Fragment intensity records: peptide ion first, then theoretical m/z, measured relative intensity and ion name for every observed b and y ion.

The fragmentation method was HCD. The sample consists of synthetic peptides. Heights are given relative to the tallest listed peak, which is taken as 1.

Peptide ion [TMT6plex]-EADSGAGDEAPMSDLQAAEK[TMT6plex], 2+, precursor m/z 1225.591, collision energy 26
359.213 | 0.190 b1
376.276 | 0.430 y1
430.250 | 0.150 b2
505.318 | 0.230 y2
545.277 | 1.000 b3
576.355 | 0.280 y3
632.309 | 0.080 b4
647.393 | 0.190 y4
760.367 | 0.180 b6
775.451 | 0.100 y5
888.535 | 0.410 y6
932.416 | 0.730 b8
1061.458 | 0.290 b9
1090.594 | 0.080 y8
1132.496 | 0.590 b10
1318.687 | 0.390 y10
1389.724 | 0.170 y11
1518.767 | 0.200 y12
1562.648 | 0.130 b14

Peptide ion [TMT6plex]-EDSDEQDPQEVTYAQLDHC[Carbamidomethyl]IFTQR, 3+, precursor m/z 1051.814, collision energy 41
175.119 | 0.160 y1
303.178 | 0.050 y2
359.213 | 0.140 b1
404.225 | 0.100 y3
474.240 | 0.320 b2
481.237 | 0.040 y7 2+
551.294 | 0.130 y4
561.272 | 0.110 b3
664.378 | 0.110 y5
676.299 | 0.640 b4
805.341 | 0.310 b5
824.408 | 0.150 y6
933.400 | 0.250 b6
961.467 | 0.450 y7
1048.427 | 1.000 b7
1076.494 | 0.110 y8
1145.480 | 0.030 b8
1189.578 | 0.070 y9
1245.532 | 0.020 b19 2+
1273.538 | 0.030 b9
1317.637 | 0.030 y10
1388.674 | 0.050 y11
1402.581 | 0.030 b10
1551.737 | 0.020 y12
1652.785 | 0.020 y13

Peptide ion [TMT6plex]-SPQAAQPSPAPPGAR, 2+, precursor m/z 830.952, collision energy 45
175.119 | 0.537 y1
246.156 | 0.045 y2
303.178 | 0.030 y3
317.202 | 1.000 b1
400.230 | 0.209 y4
414.255 | 0.030 b2
497.283 | 0.761 y5
542.314 | 0.597 b3
568.320 | 0.090 y6
613.351 | 0.657 b4
665.373 | 0.343 y7
684.388 | 0.507 b5
752.405 | 0.104 y8
812.446 | 0.418 b6
849.458 | 0.642 y9
977.516 | 0.075 y10
996.531 | 0.060 b8
1048.553 | 0.164 y11
1119.591 | 0.164 y12
1247.649 | 0.045 y13
1344.702 | 0.179 y14

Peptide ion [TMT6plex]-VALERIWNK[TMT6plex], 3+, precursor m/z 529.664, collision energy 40
329.239 | 0.500 b1
338.703 | 0.025 y3 2+
376.276 | 0.663 y1
399.755 | 0.475 b5 2+
400.276 | 0.725 b2
473.295 | 0.488 y5 2+
490.319 | 1.000 y2
513.360 | 0.712 b3
537.817 | 0.038 y6 2+
549.337 | 0.062 b7 2+
594.359 | 0.088 y7 2+
606.359 | 0.100 b8 2+
629.877 | 0.400 y8 2+
642.402 | 0.438 b4
676.398 | 0.850 y3
789.482 | 0.337 y4
798.503 | 0.025 b5
911.588 | 0.025 b6
1074.626 | 0.062 y6
1187.710 | 0.012 y7
1211.710 | 0.025 b8
1258.747 | 0.100 y8

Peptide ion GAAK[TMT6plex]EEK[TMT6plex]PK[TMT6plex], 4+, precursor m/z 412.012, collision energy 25
129.066 | 0.220 b2
200.103 | 0.150 b3
237.168 | 0.340 y2 2+
277.534 | 0.010 y3 3+
279.184 | 0.110 b4 2+
343.705 | 0.040 b5 2+
376.276 | 0.190 y1
391.573 | 0.050 b7 3+
408.227 | 0.020 b6 2+
415.797 | 0.690 y3 2+
473.328 | 0.710 y2
480.318 | 0.450 y4 2+
482.648 | 0.560 y6 3+
506.327 | 0.630 y7 3+
544.839 | 1.000 y5 2+
557.361 | 0.080 b4
586.856 | 0.170 b7 2+
686.403 | 0.010 b5

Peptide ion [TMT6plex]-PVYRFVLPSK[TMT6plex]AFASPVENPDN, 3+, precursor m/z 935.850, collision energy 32
133.061 | 0.030 y1
248.088 | 0.090 y2
345.140 | 1.000 y3
373.232 | 0.010 b4 2+
426.291 | 0.020 b2
459.183 | 0.160 y4
496.300 | 0.020 b6 2+
552.842 | 0.070 b7 2+
588.226 | 0.020 y5
589.355 | 0.010 b3
784.347 | 0.060 y7
823.513 | 0.050 b10 2+
859.032 | 0.080 b11 2+
871.379 | 0.020 y8
932.566 | 0.110 b12 2+
968.085 | 0.210 b13 2+
991.593 | 0.020 b6
1011.601 | 0.300 b14 2+
1060.127 | 0.020 b15 2+
1104.677 | 0.050 b7
1109.661 | 0.170 b16 2+
1174.183 | 0.270 b17 2+
1231.204 | 0.430 b18 2+

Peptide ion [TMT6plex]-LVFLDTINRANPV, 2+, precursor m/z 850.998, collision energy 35
215.139 | 0.460 y2
329.182 | 0.050 y3
343.254 | 1.000 b1
442.323 | 0.650 b2
556.320 | 0.050 y5
589.391 | 0.290 b3
651.393 | 0.130 b9 2+
670.363 | 0.080 y6
686.911 | 0.040 b10 2+
702.475 | 0.130 b4
743.933 | 0.240 b11 2+
783.447 | 0.040 y7
792.459 | 0.040 b12 2+
817.502 | 0.380 b5
884.495 | 0.470 y8
918.550 | 0.130 b6
999.522 | 0.130 y9
1031.634 | 0.050 b7
1112.606 | 0.120 y10
1145.677 | 0.030 b8
1259.674 | 0.270 y11
1301.778 | 0.010 b9
1358.743 | 0.210 y12
1486.858 | 0.020 b11

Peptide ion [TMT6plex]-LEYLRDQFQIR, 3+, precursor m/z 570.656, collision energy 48
175.119 | 0.780 y1
288.203 | 0.120 y2
343.254 | 0.420 b1
416.262 | 0.100 y3
452.776 | 0.050 b5 2+
472.297 | 1.000 b2
481.762 | 0.020 y7 2+
510.290 | 0.330 b6 2+
538.304 | 0.020 y8 2+
563.330 | 0.150 y4
574.319 | 0.200 b7 2+
619.836 | 0.040 y9 2+
635.360 | 0.420 b3
647.853 | 0.030 b8 2+
684.357 | 0.030 y10 2+
691.389 | 0.260 y5
711.883 | 0.030 b9 2+
748.444 | 0.120 b4
768.425 | 0.020 b10 2+
806.416 | 0.150 y6
1019.572 | 0.020 b6
1238.664 | 0.010 y9

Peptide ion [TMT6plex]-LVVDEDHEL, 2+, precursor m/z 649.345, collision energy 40
132.102 | 0.060 y1
343.254 | 0.540 b1
398.203 | 0.080 y3
442.323 | 0.530 b2
513.230 | 0.020 y4
519.277 | 0.160 b7 2+
541.391 | 0.260 b3
583.798 | 0.030 b8 2+
656.418 | 0.580 b4
785.461 | 0.180 b5
900.488 | 1.000 b6

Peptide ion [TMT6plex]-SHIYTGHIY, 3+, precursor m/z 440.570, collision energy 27
182.081 | 0.150 y1
227.634 | 0.130 b2 2+
284.176 | 0.100 b3 2+
295.165 | 0.100 y2
317.202 | 0.070 b1
365.708 | 0.040 b4 2+
416.232 | 0.020 b5 2+
432.224 | 0.050 y3
444.742 | 0.110 b6 2+
454.261 | 1.000 b2
489.246 | 0.040 y4
513.272 | 0.510 b7 2+
567.345 | 0.210 b3
569.814 | 0.020 b8 2+
590.293 | 0.170 y5
730.409 | 0.100 b4
753.357 | 0.270 y6
831.456 | 0.090 b5
866.441 | 0.020 y7
888.478 | 0.420 b6

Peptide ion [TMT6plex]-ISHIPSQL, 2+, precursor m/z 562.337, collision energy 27
260.160 | 0.100 y2
340.718 | 0.090 b4 2+
343.254 | 0.020 b1
347.193 | 0.040 y3
389.245 | 0.050 b5 2+
430.286 | 0.020 b2
432.761 | 0.060 b6 2+
444.245 | 0.890 y4
496.790 | 0.240 b7 2+
557.329 | 0.060 y5
567.345 | 0.340 b3
680.429 | 1.000 b4
864.514 | 0.030 b6

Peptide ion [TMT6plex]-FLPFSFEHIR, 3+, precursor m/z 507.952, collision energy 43
175.119 | 0.180 y1
213.135 | 0.050 y3 2+
288.203 | 0.090 y2
377.239 | 0.650 b1
394.706 | 0.010 y6 2+
425.262 | 0.180 y3
490.323 | 1.000 b2
554.305 | 0.150 y4
587.375 | 0.020 b3
701.373 | 0.110 y5
734.444 | 0.050 b4
788.405 | 0.160 y6
821.476 | 0.040 b5
935.473 | 0.050 y7
1097.587 | 0.010 b7

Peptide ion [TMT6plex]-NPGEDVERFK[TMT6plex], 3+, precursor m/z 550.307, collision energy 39
262.176 | 0.020 y2 2+
340.226 | 0.220 y3 2+
344.213 | 0.660 b1
376.276 | 0.260 y1
404.748 | 0.020 y4 2+
441.266 | 0.020 b2
454.282 | 1.000 y5 2+
498.287 | 0.100 b3
511.795 | 0.160 y6 2+
523.344 | 0.350 y2
563.788 | 0.110 b8 2+
576.317 | 0.020 y7 2+
604.827 | 0.040 y8 2+
627.330 | 0.130 b4
637.322 | 0.020 b9 2+
653.354 | 0.740 y9 2+
742.357 | 0.560 b5
841.425 | 0.060 b6
970.468 | 0.040 b7
1022.583 | 0.010 y6
1305.700 | 0.030 y9